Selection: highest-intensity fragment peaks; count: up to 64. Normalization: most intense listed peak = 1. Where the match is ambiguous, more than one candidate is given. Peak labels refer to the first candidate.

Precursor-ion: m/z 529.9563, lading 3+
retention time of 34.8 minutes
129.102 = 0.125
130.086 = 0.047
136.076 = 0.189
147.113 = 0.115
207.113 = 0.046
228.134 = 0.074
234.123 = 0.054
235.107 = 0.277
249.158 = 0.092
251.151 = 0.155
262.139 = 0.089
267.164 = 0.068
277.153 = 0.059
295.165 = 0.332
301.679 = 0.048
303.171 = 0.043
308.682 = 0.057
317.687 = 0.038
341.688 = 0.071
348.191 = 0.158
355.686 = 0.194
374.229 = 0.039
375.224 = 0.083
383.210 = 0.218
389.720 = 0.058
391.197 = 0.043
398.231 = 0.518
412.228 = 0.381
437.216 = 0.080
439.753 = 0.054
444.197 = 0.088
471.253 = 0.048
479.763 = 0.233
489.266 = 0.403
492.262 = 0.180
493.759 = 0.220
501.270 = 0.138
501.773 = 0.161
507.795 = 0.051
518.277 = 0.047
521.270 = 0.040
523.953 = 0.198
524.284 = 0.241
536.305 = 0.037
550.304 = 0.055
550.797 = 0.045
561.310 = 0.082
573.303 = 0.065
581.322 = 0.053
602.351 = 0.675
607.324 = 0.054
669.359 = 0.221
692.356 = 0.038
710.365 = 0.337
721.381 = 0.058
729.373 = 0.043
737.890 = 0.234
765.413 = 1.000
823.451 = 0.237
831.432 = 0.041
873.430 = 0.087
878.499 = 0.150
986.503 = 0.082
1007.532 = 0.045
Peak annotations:
147.113 → y1
262.139 → y2
375.224 → y3
489.266 → y4
602.351 → y5
301.679 → y5(2+)
765.413 → y6
383.210 → y6(2+)
878.499 → y7
439.753 → y7(2+)
1007.532 → y8
669.359 → y11(2+)
737.890 → y12(2+)
492.262 → y12(3+)
251.151 → b2
581.322 → b5
710.365 → b6
355.686 → b6(2+)
823.451 → b7
412.228 → b7(2+)
986.503 → b8
493.759 → b8(2+)
550.304 → b9(2+)
607.324 → b10(2+)
721.381 → b12(2+)
129.102 → y1-18
130.086 → y1-17
471.253 → y4-18
729.373 → y12-17(2+)
692.356 → b6-18
523.953 → precursor-18(3+)
524.284 → precursor-17(3+)
228.134 → internal LN
249.158 → internal IY-28
277.153 → internal IY
391.197 → internal YLN
136.076 → imm Y
Rank 1: LHKAMEIYLNLDK
ID confidence: confident
Alternatives: none found
Elemental formula: C72H118N18O20S | Mass error: -1.2 ppm | Order taken from the database: K3-M5

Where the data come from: Recorded for this sample: run type: standard. Fragmentation used: HCD. The sample consists of synthetic peptides.